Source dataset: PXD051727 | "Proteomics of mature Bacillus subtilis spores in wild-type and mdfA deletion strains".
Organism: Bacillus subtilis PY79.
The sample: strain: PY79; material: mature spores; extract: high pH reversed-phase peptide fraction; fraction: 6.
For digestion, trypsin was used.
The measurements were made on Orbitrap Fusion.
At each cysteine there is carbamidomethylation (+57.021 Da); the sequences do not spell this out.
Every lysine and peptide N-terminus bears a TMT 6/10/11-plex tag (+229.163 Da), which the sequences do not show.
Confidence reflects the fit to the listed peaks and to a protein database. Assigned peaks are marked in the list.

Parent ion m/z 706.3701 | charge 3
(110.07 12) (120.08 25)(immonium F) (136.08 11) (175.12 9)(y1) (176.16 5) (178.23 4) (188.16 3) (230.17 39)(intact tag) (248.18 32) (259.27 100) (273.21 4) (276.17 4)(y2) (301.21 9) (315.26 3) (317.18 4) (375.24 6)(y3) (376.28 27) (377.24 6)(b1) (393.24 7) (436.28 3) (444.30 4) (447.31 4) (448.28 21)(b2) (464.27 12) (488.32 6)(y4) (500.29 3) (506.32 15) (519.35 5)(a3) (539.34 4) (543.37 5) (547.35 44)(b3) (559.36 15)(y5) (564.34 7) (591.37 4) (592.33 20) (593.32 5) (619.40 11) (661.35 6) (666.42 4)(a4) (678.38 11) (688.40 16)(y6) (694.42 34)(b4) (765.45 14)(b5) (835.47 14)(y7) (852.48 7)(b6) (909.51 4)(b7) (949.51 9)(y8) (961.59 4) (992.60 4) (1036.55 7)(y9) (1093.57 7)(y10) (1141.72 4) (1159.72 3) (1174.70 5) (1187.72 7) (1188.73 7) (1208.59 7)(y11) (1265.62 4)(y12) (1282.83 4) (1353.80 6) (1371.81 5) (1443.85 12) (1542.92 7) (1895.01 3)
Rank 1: FAVFASGN(deam)GSNFEAIVTR [very strong]
Modifications: deamidation on N8 | Molecular formula: C93[13C]4H146N23[15N]O29 | Matched intensity: 43% | Backbone bonds with an ion: 17 of 17 | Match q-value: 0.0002 | Protein: Phosphoribosylglycinamide formyltransferase (purN, P12040) | Location: 4-21 | Taxon: Bacillus subtilis | Observed mass: 2116.088 Da